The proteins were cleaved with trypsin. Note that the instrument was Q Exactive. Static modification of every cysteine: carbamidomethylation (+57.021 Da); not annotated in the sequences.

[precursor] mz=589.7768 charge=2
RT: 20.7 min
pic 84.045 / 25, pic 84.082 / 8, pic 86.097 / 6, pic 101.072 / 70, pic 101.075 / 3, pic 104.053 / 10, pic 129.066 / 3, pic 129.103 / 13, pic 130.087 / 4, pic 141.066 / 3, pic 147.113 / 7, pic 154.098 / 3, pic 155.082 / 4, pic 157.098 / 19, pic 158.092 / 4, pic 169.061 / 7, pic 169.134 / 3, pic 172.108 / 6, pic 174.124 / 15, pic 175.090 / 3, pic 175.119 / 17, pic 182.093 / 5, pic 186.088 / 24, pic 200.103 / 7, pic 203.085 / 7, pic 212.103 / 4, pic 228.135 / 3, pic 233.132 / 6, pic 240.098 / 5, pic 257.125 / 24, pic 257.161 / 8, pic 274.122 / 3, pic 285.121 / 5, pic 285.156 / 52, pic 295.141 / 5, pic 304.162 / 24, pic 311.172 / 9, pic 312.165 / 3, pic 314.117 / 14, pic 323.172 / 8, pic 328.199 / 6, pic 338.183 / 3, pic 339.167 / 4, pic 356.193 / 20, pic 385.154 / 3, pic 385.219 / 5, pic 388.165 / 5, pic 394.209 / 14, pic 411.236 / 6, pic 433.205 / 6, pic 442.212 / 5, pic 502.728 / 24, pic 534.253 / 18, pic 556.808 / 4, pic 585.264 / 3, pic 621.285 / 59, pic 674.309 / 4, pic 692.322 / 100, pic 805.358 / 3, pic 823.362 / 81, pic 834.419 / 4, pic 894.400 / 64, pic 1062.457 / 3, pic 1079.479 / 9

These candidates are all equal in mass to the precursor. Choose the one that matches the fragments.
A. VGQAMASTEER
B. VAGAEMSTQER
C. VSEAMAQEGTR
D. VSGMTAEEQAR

A, that is, VGQAMASTEER. Counting the matched b and y ions gives 12 for A, 4 for B, 2 for C and 2 for D.

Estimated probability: 99%
Fragment matches: 692.322 [y6] | 823.362 [y7] | 101.072 [imm. Q] | 894.400 [y8] | 621.285 [y5] | 285.156 [b3] | 84.045 [imm. E-H2O] | 304.162 [y2] | 257.125 [GQA internal] | 186.088 [GQ internal] | 502.728 [y9-H2O^2] | 356.193 [b4] | 157.098 [b2] | 534.253 [y4] | 175.119 [y1] | 129.103 [a2] | 104.053 [imm. M] | 1079.479 [y10] | 257.161 [a3] | 203.085 [AM internal] | 200.103 [QA internal] | 433.205 [y3] | 328.199 [a4] | 172.108 [QA-CO internal] | 388.165 [GQAM internal] | 158.092 [y1-NH3] | 674.309 [y6-H2O] | 339.167 [b4-NH3] | 338.183 [b4-H2O] | 175.090 [AM-CO internal] | 805.358 [y7-H2O] | 274.122 [AMA internal] | 1062.457 [y10-NH3]